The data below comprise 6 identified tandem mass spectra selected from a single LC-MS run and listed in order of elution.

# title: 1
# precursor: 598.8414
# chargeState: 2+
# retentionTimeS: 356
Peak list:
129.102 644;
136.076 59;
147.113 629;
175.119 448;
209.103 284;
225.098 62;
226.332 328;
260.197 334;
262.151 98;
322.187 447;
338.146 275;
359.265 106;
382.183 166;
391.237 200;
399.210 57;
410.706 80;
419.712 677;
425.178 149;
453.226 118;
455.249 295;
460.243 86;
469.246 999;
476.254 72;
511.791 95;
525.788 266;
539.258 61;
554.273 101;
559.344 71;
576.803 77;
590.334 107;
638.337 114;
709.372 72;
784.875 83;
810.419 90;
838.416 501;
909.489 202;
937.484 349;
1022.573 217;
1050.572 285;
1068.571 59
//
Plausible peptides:
* RKSHEAEVLK | 0.99
Error: +0.8 ppm
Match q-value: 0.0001
Neutral mass: 1195.668 Da
Order taken from the database: R1-E5
Peaks accounted for:
- y1-H2O, 129.102
- y1, 147.113
- internal-SH, 225.098
- y2, 260.197
- internal-HEA, 338.146
- y3, 359.265
- b7-H2O 2+, 410.706
- b7 2+, 419.712
- internal-SHEA, 425.178
- b8-H2O 2+, 460.243
- b8 2+, 469.246
- b9 2+, 525.788
- y5, 559.344
- b5, 638.337
- b6, 709.372
- a7, 810.419
- b7, 838.416
- a8, 909.489
- b8, 937.484
- a9, 1022.573
- b9, 1050.572

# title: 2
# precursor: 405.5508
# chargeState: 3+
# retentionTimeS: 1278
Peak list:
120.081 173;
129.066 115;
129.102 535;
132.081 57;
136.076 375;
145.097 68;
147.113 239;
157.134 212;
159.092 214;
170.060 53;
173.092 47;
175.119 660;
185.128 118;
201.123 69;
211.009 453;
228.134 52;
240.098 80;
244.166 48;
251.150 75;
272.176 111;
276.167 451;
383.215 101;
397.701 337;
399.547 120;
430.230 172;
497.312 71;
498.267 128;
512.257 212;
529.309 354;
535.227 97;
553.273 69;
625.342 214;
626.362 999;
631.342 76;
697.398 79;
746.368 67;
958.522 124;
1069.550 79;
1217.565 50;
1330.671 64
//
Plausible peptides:
* QQVLDRYHR | 0.99
Error: -0.8 ppm
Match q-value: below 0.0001
Neutral mass: 1213.631 Da
Order taken from the database: R6-H8
Peaks accounted for:
- imm. Y, 136.076
- y1, 175.119
- b2-NH3, 240.098
- parent-H2O 3+, 399.547
- y6 2+, 430.230
- b8-NH3 2+, 512.257
- y4, 631.342
- y5, 746.368
- y7, 958.522
- y8-NH3, 1069.550

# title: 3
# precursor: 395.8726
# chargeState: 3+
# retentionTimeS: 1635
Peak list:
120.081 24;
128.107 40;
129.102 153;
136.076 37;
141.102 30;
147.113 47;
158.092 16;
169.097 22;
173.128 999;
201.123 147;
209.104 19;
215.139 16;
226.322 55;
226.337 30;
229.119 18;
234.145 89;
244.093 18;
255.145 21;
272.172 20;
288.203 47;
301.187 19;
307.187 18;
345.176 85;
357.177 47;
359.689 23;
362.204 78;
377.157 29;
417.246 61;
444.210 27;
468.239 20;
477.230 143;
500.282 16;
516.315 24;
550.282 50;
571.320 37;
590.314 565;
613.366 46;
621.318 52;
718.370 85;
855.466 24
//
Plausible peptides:
* KMAHPAMFPR | 0.90
Error: +1.1 ppm
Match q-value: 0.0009
Neutral mass: 1184.596 Da
Order taken from the database: K1-H4, M7-F8, P9-R10
Peaks accounted for:
- imm. F, 120.081
- y1-NH3, 158.092
- y2-NH3, 255.145
- y2, 272.172
- y6 2+, 359.689
- b4, 468.239
- y4, 550.282
- y5, 621.318
- y6, 718.370

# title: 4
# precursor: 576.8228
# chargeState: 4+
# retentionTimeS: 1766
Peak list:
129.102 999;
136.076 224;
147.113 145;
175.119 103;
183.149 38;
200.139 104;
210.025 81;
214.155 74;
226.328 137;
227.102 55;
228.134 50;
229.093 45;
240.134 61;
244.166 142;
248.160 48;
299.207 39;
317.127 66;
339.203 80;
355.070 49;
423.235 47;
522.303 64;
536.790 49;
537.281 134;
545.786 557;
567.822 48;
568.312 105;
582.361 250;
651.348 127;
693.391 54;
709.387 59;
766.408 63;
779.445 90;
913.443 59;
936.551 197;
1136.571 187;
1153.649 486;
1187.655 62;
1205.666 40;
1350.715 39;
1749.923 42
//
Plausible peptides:
* AKVQKPHTDVTYPEKPLQPK | 0.90
Error: -0.7 ppm
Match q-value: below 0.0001
Neutral mass: 2303.262 Da
Order taken from the database: A1-K2, Q4-K5, P6-T11, P13-K15, P16-Q18
Peaks accounted for:
- y1-H2O, 129.102
- imm. Y, 136.076
- y1, 147.113
- b2, 200.139
- y2, 244.166
- b3, 299.207
- internal-PLQ, 339.203
- y5, 582.361
- internal-PEKPLQ, 693.391
- y8, 936.551
- b11-H2O, 1187.655
- b11, 1205.666
- b12-H2O, 1350.715
- y15, 1749.923
Likely co-fragmented peptide: GGNM[Oxidation]KEVFTR, 2+, precursor 577.78. Ions: y1 175.119, b3 229.093, y3 423.235, y4 522.303, y5 651.348, y6 779.445

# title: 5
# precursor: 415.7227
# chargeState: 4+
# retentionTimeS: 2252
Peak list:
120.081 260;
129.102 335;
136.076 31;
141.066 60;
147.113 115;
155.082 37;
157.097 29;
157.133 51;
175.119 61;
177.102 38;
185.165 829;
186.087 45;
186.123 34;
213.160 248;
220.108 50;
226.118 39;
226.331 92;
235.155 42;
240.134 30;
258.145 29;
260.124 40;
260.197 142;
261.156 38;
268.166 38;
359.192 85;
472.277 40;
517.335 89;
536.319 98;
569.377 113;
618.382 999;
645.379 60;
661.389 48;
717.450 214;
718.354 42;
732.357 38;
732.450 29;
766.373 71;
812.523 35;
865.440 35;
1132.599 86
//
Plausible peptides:
* ANVDKPGLVDDFKNK | 0.99
Error: -0.7 ppm
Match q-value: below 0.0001
Neutral mass: 1658.862 Da
Order taken from the database: A1-N2, V3-K5, P6-L8, F12-K13
Peaks accounted for:
- imm. F, 120.081
- y1-H2O, 129.102
- y1, 147.113
- b2, 186.087
- y2, 261.156
- y4, 536.319
- y6, 766.373
- y7, 865.440
- y10, 1132.599

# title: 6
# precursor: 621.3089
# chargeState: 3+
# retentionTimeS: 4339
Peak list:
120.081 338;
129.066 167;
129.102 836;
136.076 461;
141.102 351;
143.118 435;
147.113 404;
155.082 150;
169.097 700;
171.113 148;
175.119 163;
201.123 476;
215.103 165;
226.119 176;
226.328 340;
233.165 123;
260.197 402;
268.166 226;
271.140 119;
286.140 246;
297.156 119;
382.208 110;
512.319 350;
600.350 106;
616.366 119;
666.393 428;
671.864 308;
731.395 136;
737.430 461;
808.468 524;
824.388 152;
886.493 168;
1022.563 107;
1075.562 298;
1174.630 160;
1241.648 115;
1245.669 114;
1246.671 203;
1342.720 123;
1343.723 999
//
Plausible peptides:
* GAEEM[Oxidation]ETVIPVDIMRR | 0.90
Error: -1.3 ppm
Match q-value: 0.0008
Neutral mass: 1860.905 Da
Order taken from the database: G1-A2, E3-E6, T7-I9, P10-R15
Peaks accounted for:
- b2, 129.066
- y1, 175.119
- y10 2+, 600.350
- y7, 886.493

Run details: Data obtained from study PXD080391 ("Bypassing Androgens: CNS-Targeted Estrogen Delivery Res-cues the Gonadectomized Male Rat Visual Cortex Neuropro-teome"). In terms of species, the sample is from Rattus norvegicus. Recorded for this sample: strain: Brown Norway; material: visual cortex. Cleavage enzyme: trypsin. Tandem mass spectra were obtained on Orbitrap Exploris 480.